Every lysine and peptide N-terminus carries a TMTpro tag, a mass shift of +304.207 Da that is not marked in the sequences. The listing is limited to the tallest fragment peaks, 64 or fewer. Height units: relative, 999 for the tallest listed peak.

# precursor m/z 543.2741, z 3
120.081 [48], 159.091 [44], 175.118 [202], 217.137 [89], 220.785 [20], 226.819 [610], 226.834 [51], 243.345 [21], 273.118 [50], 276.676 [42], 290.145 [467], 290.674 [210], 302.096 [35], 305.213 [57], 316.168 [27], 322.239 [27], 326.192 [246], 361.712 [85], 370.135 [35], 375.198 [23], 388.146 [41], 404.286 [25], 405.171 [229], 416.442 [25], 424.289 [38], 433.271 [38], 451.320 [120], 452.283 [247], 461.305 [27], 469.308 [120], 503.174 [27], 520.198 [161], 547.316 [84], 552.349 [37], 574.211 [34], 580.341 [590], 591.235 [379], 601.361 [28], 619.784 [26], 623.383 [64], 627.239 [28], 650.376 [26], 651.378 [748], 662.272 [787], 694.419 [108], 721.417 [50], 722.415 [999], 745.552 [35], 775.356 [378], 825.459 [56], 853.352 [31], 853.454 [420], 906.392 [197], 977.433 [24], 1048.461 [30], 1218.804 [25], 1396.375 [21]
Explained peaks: y1 +R at 175.12, y2 +D at 290.15, y3 +D at 405.17, y4 +D at 520.20, y5 +A at 591.24, y6 +A at 662.27, y7 +L at 775.36, y8 +M at 906.39, y9 +A at 977.43, y10 +A at 1048.46, b1 +F at 452.28, b2 +Q at 580.34, b3 +A at 651.38, b4 +A at 722.42, b5 +M at 853.45, y2-17 at 273.12, y3-17 at 388.15, y4-17 at 503.17, y5-17 at 574.21, a1 at 424.29, a2 at 552.35, a3 at 623.38, a4 at 694.42, a5 at 825.46, int ADD at 302.10, int AML at 316.17, Imm-F at 120.08, whole tag at 305.21
Likeliest peptide: FQAAMLAADDDR 0.99
Mods: only the fixed ones
Formula: C63[13C]7H111N17[15N]2O23S
Theoretical neutral mass: 1626.7996 Da
Matched intensity: 75%
Observed mass: 1626.800 Da
Residues the ladder does not order: none

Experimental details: The digest was prepared with trypsin. Spectra from Orbitrap Fusion Lumos.